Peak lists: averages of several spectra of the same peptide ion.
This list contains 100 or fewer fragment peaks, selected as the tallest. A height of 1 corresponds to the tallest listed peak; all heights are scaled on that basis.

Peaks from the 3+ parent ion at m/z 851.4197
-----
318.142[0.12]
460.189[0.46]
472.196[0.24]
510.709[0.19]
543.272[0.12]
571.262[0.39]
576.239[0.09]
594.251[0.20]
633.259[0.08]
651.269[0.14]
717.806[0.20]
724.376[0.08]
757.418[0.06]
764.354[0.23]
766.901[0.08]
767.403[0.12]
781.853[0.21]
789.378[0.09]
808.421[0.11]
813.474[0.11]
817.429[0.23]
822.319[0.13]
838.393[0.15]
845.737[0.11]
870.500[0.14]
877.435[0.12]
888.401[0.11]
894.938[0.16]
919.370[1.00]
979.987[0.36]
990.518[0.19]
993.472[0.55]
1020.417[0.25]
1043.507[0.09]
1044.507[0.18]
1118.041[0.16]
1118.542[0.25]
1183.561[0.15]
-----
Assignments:
822.32  y7
919.37  y8
460.19  y8++
1020.42  y9
510.71  y9++
717.81  y13++
781.85  y14++
838.39  y15++
894.94  y16++
979.99  y18++
1044.51  y19++
1118.04  y20++
1183.56  y21++
789.38  y21+++
318.14  b3
594.25  b5
651.27  b6
764.35  b7
877.44  b8
990.52  b9
766.90  b14++
817.43  b15++
576.24  b5-H2O
633.26  b6-H2O
808.42  b15-H2O++
845.74  precursor-NH3+++
767.40  b14++ iso1
1118.54  y20++ iso1
ID: SVMFEGILLKPSMVTPGAEC(cam)EEK (99%)
Modifications: carbamidomethylation on C20
Explained intensity: 75%
Bond coverage: 12 of 22

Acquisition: The specimen is from Zea mays. The technique used to fragment the peptides was CID.